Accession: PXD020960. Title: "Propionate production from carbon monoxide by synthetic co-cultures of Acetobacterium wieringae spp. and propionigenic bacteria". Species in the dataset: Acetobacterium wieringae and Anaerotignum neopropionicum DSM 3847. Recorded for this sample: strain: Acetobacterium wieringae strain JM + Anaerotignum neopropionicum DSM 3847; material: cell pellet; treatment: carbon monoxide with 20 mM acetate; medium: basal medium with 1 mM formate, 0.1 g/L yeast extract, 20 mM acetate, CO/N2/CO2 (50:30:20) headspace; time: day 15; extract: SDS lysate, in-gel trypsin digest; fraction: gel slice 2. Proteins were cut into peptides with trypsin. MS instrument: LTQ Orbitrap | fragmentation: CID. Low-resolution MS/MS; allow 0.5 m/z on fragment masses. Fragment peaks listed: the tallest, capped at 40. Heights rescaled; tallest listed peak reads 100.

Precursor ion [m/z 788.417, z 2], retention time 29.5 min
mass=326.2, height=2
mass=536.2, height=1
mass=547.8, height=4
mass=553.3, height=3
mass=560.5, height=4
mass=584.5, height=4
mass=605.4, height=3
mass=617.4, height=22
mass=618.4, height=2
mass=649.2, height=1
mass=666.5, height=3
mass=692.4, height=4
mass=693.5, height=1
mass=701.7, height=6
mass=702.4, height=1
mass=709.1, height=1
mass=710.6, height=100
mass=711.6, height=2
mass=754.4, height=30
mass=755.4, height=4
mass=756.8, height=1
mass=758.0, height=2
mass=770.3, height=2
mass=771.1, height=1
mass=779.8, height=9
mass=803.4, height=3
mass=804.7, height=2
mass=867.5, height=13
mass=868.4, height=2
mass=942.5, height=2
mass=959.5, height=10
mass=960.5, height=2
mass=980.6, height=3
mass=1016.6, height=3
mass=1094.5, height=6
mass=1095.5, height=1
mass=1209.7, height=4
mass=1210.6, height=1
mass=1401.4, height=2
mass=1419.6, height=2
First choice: GVPIDNLIHGGAQER (almost certain, 99%)
Elemental formula: C67H110N22O22
Monoisotopic mass: 1574.8165 Da
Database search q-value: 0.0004
Neutral mass: 1574.819 Da
Assignments:
560.5	y5+
617.4	y6+
754.4	y7+
867.5	y8+
980.6	y9+
1094.5	y10+
547.8	y10++
1209.7	y11+
605.4	y11++
710.6	y13++
959.5	b9+
1016.6	b10+
692.4	b7-NH3+
779.8	p-H2O++
618.4	y6+ 13C
693.5	b7-NH3+ 13C
755.4	y7+ 13C
868.4	y8+ 13C
960.5	b9+ 13C
1095.5	y10+ 13C
1210.6	y11+ 13C